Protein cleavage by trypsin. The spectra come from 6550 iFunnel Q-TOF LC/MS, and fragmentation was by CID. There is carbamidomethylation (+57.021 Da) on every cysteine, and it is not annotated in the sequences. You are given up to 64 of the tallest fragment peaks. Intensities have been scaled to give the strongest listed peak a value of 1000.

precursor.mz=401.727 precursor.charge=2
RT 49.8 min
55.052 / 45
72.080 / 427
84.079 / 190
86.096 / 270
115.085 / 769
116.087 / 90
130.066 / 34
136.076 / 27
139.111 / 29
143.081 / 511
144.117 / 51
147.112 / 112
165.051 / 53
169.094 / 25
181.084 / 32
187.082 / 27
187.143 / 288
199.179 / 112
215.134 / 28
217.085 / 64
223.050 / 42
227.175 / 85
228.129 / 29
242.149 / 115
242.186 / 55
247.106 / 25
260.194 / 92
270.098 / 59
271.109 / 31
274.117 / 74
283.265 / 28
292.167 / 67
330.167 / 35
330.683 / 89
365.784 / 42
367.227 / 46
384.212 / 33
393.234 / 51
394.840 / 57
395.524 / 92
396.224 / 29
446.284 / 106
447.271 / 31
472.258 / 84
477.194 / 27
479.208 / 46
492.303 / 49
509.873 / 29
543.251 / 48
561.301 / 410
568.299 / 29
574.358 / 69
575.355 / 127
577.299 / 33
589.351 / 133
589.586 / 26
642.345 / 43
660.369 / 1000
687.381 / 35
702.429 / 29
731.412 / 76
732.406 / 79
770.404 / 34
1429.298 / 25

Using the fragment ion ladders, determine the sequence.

For precursor m/z 401.727 and charge 2+: neutral mass 801.439 Da.

From a start of water plus a proton (19.018), the y ions read from the C-terminal end:
y1 147.112: +128.094 = K
y2 260.194: +113.082 = L/I
y3 446.284: +186.090 = W
y4 561.301: +115.017 = D
y5 660.369: +99.068 = V
y6 731.412: +71.043 = A
Difference between MH+ and the last y ion: 71.03 = A

b ions: N-terminus first, starting mass one proton (1.007):
b2 143.081: +142.074 = a mass that would fit A + A
b3 242.149: +99.068 = V
b5 543.251: +301.102 = possibly D + W
How far from the last b ion to MH+ minus water? 241.19 = possibly K + L/I

The match is the peptide AAVDWLK. Its calculated mass is 801.438 Da. The masses do not tell L from I, so that choice is not read from the ladders.

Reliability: 0.99
Peak annotations: 147.11 is y(1), 260.19 is y(2), 446.28 is y(3), 561.30 is y(4), 660.37 is y(5), 330.68 is y(5)++, 731.41 is y(6), 143.08 is b(2), 242.15 is b(3), 543.25 is b(5), 242.19 is y(2)-H2O, 115.09 is a(2), 72.08 is imm V, 84.08 is imm K-NH3, 86.10 is imm L/I, 116.09 is a(2) 13C